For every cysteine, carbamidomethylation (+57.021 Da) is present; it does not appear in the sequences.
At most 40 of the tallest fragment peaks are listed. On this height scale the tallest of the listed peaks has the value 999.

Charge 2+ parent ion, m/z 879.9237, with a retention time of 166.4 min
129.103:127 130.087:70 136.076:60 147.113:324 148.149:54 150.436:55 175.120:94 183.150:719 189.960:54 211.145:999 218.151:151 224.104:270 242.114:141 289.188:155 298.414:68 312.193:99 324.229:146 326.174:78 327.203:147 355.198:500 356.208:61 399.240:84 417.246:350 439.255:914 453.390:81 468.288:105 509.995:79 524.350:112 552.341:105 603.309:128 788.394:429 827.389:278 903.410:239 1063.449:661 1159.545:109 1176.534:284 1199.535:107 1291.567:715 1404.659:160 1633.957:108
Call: [Carbamyl]-TPLIDLCDGQADQAAK
Posterior probability: 99%
Modified residues: carbamylation on the N-terminus; Elemental formula: C72H119N21O28S; Theoretical neutral mass: 1757.8254 Da; Precursor mass error: +4.2 ppm; Intensity explained: 83%; Source protein: Constitutive coactivator of PPAR-gamma-like protein 1 (FAM120A, Q9NZB2); Position in protein: 819-834; Taxon: Homo sapiens; Precursor neutral mass: 1757.833 Da; Residues the ladder does not order: T1-P2, G9-Q10, A11-D12
Labelled peaks:
int. PL: 211.145
int. PLID: 439.255
int. PL-CO: 183.150
y12: 1291.567
y10: 1063.449
b3: 355.198
y8: 788.394
y4: 417.246
y1: 147.113
y11: 1176.534
b2-H2O: 224.104
y9: 903.410
y13: 1404.659
y3: 289.188
y2: 218.151
a3: 327.203
int. PLI: 324.229
b2: 242.114
y6: 603.309
y1-H2O: 129.103
b4: 468.288
int. PLIDL: 552.341
y1-NH3: 130.087

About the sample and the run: The biological source of the sample is Homo sapiens. Recorded for this sample: strain: HEK293T; material: cells; method: Q Exactive, data-dependent MS/MS. Proteins were cut into peptides with trypsin. The spectra were recorded with HCD fragmentation.